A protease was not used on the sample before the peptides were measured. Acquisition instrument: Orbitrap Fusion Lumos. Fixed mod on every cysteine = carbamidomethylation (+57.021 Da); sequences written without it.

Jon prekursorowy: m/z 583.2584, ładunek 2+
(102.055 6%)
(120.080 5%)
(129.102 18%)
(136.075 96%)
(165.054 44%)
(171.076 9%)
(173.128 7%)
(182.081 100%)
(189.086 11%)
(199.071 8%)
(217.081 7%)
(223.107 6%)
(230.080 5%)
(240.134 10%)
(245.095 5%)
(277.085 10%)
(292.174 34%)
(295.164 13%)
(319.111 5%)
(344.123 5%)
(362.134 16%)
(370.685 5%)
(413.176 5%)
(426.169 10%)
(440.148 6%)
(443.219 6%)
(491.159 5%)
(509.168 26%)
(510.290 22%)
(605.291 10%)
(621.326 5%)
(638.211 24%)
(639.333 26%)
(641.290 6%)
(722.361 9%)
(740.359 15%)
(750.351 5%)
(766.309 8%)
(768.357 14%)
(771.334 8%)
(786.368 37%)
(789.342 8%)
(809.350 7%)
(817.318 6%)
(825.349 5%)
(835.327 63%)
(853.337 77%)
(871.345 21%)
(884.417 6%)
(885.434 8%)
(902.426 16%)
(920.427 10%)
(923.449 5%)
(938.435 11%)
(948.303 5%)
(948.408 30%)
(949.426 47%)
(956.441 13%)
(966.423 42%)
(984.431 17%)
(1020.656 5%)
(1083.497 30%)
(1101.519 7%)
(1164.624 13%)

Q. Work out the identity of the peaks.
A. 102.055 -> a1 | 136.075 -> Y immonium | 182.081 -> y1 | 189.086 -> a2 | 199.071 -> b2-18 | 217.081 -> b2 | 277.085 -> M[+15.9949]E internal | 295.164 -> y2 | 362.134 -> b3-18 | 440.148 -> YM[+15.9949]E internal | 509.168 -> b4-18 | 510.290 -> y4 | 621.326 -> y5-18 | 638.211 -> b5-18 | 639.333 -> y5 | 766.309 -> b6-18 | 768.357 -> y6-18 | 786.368 -> y6 | 853.337 -> b7-18 | 871.345 -> b7 | 885.434 -> y7-64 | 920.427 -> b8-64 | 949.426 -> y7 | 956.441 -> a8 | 966.423 -> b8-18 | 984.431 -> b8

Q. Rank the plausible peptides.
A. ESYM[+15.9949]EKSLY
Match confidence: 0.99